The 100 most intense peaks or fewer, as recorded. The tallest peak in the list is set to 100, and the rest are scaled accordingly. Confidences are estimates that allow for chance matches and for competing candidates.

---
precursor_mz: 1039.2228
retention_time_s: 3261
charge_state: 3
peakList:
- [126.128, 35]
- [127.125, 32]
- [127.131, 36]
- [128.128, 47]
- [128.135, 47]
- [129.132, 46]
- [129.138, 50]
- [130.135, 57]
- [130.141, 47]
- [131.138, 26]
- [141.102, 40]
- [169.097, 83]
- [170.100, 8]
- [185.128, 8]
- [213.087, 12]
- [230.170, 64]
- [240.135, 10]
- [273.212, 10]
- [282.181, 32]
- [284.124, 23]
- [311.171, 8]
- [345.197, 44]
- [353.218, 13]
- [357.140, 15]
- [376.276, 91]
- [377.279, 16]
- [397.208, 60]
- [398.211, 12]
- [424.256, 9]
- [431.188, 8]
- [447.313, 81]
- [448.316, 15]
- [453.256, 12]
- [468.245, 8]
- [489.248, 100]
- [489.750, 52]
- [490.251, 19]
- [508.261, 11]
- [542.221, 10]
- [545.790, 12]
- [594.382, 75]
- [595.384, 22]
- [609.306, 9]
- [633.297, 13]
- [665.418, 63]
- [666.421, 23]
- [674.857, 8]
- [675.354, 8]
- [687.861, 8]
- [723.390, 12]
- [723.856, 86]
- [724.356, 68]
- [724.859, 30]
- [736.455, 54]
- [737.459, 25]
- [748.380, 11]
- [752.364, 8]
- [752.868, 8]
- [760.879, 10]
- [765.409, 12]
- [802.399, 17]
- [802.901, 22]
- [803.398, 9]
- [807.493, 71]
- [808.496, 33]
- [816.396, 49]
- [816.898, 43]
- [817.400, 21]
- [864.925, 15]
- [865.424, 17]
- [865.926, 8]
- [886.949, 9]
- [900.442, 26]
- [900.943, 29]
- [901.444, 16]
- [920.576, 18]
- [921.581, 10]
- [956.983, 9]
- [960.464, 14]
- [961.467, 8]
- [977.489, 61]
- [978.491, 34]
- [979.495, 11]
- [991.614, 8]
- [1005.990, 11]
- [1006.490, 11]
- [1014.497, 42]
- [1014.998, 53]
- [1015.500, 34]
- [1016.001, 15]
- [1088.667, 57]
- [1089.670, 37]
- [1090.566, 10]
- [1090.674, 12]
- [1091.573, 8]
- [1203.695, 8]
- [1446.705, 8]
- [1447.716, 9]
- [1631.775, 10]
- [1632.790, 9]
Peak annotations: y1 = 376.276 | y2 = 447.313 | y3 = 594.382 | y4 = 665.418 | y5 = 736.455 | y6 = 807.493 | y7 = 920.576 | y8 = 991.614 | y9 = 1088.667 | y10 = 1203.695 | b1 = 345.197 | b2 = 508.261 | b3 = 609.306 | b4 = 765.409 | b6 = 977.489 | b6²⁺ = 489.248 | b7 = 1090.566 | b7²⁺ = 545.790 | b11 = 1446.705 | b11²⁺ = 723.856 | b12²⁺ = 752.364 | b13 = 1631.775 | b13²⁺ = 816.396 | b14²⁺ = 864.925 | b15²⁺ = 900.442 | b16²⁺ = 956.983 | b17²⁺ = 1014.497 | b4-NH3 = 748.380 | b6-NH3 = 960.464 | b17-NH3²⁺ = 1005.990 | internal-PA-CO = 141.102 | internal-PA = 169.097 | internal-AL = 185.128 | internal-PD = 213.087 | internal-PAL = 282.181 | internal-DPA = 284.124 | internal-PAIA = 353.218 | internal-PSGD = 357.140 | internal-PALD = 397.208 | internal-PAIAA = 424.256 | internal-PSGDGQ = 542.221 | whole tag = 230.170 | reporter ion = 126.128 | reporter ion = 127.125 | reporter ion = 127.131 | reporter ion = 128.128 | reporter ion = 128.135 | reporter ion = 129.132 | reporter ion = 129.138 | reporter ion = 130.135 | reporter ion = 130.141 | reporter ion = 131.138 | internal-PA 13C = 170.100 | y1 13C = 377.279 | internal-PALD 13C = 398.211 | y2 13C = 448.316 | b6²⁺ 13C = 489.750 | b6²⁺ 13C2 = 490.251 | y3 13C = 595.384 | y4 13C = 666.421 | b11²⁺ 13C = 724.356 | b11²⁺ 13C2 = 724.859 | y5 13C = 737.459 | b12²⁺ 13C = 752.868 | y6 13C = 808.496 | b13²⁺ 13C = 816.898 | b13²⁺ 13C2 = 817.400 | b14²⁺ 13C = 865.424 | b14²⁺ 13C2 = 865.926 | b15²⁺ 13C = 900.943 | b15²⁺ 13C2 = 901.444 | y7 13C = 921.581 | b6-NH3 13C = 961.467 | b6 13C = 978.491 | b6 13C2 = 979.495 | b17-NH3²⁺ 13C = 1006.490 | b17²⁺ 13C = 1014.998 | b17²⁺ 13C2 = 1015.500 | b17²⁺ 13C3 = 1016.001 | y9 13C = 1089.670 | y9 13C2 = 1090.674 | b7 13C = 1091.573 | b11 13C = 1447.716 | b13 13C = 1632.790
Proposed peptide: (+229.16)-DYTRPDLPSGDGQPALDPAIAAAFAK(+229.16)
Chance of being right: 99%
Elemental formula: C134[13C]8H221N33[15N]2O43 | Monoisotopic mass: 3114.6392 Da | Mass error: +2.4 ppm | Backbone bonds with an ion: 21 of 25 | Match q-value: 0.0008 | From protein: Polypyrimidine tract-binding protein 2 (Ptbp2, Q91Z31) | Position in protein: 271-296 | Measured neutral mass: 3114.647 Da | Order not shown by the fragments: P5-D6, P8-D11

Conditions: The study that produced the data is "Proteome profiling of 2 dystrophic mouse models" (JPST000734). Organism(s): Mus musculus. Conditions of this sample: strain: C57BL/6 background; material: tibialis anterior muscle; health: mixed: healthy and Duchenne muscular dystrophy models; time: 80 weeks of age; multiplexed genotypes: wild type, mdx, mdx52 (3 mice each); fraction: IEF fraction 16. The digestion used trypsin. Instrument: Q Exactive (fragmentation by HCD).